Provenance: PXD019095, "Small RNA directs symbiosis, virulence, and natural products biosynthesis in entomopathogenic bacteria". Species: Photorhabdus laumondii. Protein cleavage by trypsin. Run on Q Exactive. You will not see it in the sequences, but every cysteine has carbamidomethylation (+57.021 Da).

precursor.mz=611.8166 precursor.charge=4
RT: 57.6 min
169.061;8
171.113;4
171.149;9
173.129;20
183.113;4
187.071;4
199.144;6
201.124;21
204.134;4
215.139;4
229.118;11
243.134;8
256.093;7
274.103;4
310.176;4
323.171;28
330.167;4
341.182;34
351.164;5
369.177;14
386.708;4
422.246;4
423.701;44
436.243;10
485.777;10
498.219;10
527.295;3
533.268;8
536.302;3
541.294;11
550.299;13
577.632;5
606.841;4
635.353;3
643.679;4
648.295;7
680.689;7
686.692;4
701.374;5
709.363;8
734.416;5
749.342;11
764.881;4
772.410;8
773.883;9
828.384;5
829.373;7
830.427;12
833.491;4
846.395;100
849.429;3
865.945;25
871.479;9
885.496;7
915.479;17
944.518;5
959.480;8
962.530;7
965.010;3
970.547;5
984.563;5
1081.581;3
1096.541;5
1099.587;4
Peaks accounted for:
y2 +GK: 204.134
y5 +NNT: 533.268
y6 +D: 648.295
y7 +T: 749.342
y8 +P: 846.395
y8^2: 423.701
y9 +I: 959.480
y10 +H: 1096.541
y13^2 +HAL: 709.363
y14^2 +E: 773.883
y15^2 +L: 830.427
y16^2 +A: 865.945
y16^3: 577.632
y17^2 +V: 915.479
y18^2 +V: 965.010
y18^3: 643.679
y19^3 +E: 686.692
y22^3 +GSI: 772.410
b2 +EG: 187.071
b3 +S: 274.103
y8-H2O: 828.384
y8-NH3: 829.373
y14-H2O^2: 764.881
b2-H2O: 169.061
b3-H2O: 256.093
b4-H2O: 369.177
b5-H2O: 498.219
internal VA: 171.113
internal VV-CO: 171.149
internal SI-CO: 173.129
internal SI-H2O: 183.113
internal VV: 199.144
internal SI: 201.124
internal IE-CO: 215.139
internal EV: 229.118
internal IE: 243.134
internal SIE: 330.167
Matches:
1. EGSIEVVALEHALHIPTDNNTGK - confident, 99%
Modifications: none
From protein: Photorhabdus luminescens subsp. laumondii TTO1 complete genome segment 15/17 (plu4211, Q7MZR6)
Taxon: Photorhabdus laumondii